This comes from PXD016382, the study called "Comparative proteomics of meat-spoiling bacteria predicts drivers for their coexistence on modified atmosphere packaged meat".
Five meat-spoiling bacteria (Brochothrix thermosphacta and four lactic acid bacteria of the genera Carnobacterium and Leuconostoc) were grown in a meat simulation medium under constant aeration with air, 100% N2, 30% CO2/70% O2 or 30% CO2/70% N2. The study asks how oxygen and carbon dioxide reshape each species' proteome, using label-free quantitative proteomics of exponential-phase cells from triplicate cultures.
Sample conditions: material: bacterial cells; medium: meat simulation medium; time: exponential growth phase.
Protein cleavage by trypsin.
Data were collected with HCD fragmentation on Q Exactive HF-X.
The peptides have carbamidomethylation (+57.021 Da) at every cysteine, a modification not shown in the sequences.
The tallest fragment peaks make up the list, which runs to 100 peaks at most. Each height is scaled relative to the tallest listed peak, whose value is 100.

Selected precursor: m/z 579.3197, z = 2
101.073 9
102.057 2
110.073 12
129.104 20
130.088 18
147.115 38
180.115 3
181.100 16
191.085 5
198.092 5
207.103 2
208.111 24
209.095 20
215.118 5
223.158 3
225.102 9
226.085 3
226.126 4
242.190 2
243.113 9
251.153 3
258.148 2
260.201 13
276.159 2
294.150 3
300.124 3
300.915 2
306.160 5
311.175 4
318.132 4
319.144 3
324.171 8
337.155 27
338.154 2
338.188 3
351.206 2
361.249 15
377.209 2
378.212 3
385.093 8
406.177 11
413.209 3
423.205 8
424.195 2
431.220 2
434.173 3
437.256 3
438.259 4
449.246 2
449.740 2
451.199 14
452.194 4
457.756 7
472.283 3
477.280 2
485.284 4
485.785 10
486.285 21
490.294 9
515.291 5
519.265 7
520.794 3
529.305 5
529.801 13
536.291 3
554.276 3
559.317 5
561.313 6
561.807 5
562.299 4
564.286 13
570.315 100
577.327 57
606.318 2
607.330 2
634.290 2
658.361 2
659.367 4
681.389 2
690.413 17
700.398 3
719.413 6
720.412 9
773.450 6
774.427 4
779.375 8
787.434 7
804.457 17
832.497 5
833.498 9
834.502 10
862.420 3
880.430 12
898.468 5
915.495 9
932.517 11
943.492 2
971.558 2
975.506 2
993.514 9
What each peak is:
* 147.115 = y1
* 260.201 = y2
* 361.249 = y3
* 490.294 = y4
* 577.327 = y5
* 690.413 = y6
* 804.457 = y7
* 932.517 = y8
* 515.291 = y9^2+
* 129.104 = y1-H2O
* 130.088 = y1-NH3
* 242.190 = y2-H2O
* 472.283 = y4-H2O
* 559.317 = y5-H2O
* 787.434 = y7-NH3
* 915.495 = y8-NH3
* 457.756 = y8-H2O^2+
* 208.111 = b2-H2O
* 209.095 = b2-NH3
* 337.155 = b3-NH3
* 451.199 = b4-NH3
* 564.286 = b5-NH3
* 779.375 = b7-H2O
* 880.430 = b8-H2O
* 993.514 = b9-H2O
* 101.073 = a1
* 570.315 = prec-H2O^2+
* 215.118 = internal QN-CO
* 243.113 = internal QN
* 300.124 = internal SET-H2O
* 318.132 = internal SET
* 431.220 = internal ISET
* 102.057 = E immonium
Proposed peptide: QPQNISETLK (almost certain)
Mods: none
Elemental formula: C49H84N14O18
Error: +13.8 ppm
Cleavages seen: 9 of 9
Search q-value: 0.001
Observed mass: 1156.625 Da